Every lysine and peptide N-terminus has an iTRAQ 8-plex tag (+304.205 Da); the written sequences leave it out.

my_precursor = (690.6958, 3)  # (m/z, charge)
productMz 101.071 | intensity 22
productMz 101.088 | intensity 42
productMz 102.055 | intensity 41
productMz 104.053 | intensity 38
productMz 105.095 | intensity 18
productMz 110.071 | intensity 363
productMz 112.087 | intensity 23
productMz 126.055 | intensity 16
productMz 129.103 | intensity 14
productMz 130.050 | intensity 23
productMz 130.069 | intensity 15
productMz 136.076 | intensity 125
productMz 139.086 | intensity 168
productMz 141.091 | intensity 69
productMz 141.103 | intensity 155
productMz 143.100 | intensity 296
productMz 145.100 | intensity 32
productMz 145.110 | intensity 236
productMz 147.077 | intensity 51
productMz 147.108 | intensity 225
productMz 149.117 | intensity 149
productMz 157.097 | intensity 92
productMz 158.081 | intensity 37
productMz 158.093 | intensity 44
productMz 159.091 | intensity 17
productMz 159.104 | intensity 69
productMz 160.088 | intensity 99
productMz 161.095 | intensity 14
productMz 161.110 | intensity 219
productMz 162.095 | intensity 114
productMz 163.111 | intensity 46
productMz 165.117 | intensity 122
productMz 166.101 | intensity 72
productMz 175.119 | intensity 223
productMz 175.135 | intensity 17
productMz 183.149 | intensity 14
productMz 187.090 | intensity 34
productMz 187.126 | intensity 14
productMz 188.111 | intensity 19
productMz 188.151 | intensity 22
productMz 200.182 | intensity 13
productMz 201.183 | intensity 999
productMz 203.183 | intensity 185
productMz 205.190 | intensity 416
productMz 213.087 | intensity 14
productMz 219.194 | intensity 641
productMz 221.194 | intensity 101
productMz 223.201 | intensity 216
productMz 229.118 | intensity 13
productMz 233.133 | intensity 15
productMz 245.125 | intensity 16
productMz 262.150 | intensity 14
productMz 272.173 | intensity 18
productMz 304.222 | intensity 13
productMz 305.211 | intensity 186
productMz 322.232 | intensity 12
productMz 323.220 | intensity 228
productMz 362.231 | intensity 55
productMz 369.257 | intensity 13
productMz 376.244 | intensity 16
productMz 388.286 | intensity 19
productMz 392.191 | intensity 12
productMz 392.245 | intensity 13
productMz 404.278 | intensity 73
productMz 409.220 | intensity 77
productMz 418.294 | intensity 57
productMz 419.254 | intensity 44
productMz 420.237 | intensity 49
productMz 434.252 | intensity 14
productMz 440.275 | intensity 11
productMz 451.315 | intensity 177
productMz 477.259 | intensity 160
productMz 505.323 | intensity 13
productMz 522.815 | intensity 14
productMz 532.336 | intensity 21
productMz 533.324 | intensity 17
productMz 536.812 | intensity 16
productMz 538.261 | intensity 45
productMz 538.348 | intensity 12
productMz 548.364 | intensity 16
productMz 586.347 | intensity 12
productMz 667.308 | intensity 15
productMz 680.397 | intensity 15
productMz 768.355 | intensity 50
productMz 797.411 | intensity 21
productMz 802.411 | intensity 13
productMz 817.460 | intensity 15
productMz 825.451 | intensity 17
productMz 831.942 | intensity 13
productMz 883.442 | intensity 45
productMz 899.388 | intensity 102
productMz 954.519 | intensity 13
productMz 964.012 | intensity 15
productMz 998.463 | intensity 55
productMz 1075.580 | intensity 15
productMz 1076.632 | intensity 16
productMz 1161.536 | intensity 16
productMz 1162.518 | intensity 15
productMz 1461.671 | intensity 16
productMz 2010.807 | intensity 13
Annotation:
  175.119 y1
  305.211 intact tag
  477.259 b2
  136.076 Imm-Y
  899.388 y7
  409.220 y3
  362.231 b1
  998.463 y8
  768.355 y6
  538.261 y4
  158.093 y1-NH3
  102.055 Imm-E
  104.053 Imm-M
  112.087 Imm-R-NH3
  797.411 y10^2+
  1161.536 y9
  245.125 y2-NH3
  536.812 b4^2+
  667.308 y5
  262.150 y2
  586.347 b5^2+
  392.191 y3-NH3
Putative peptide: GDKYVMTEEFSR
Estimated confidence: 90%
Mods: only the fixed ones | Molecular formula: C77[13C]14H144N22[15N]2O28S | Calculated monoisotopic mass: 2069.0713 Da | Error: -2.8 ppm | Taxon: Acanthochromis polyacanthus

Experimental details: Taxon: Acanthochromis polyacanthus. Recorded for this sample: material: whole brain; time: juvenile, 5 weeks old; extract: protein, tryptic peptides, SCX fractionated; mixed channels: control and elevated CO2 (short-term, long-term, inter-generational) for sensitive and tolerant parental phenotypes. Proteolysis was carried out with trypsin. These spectra were measured on Q Exactive HF.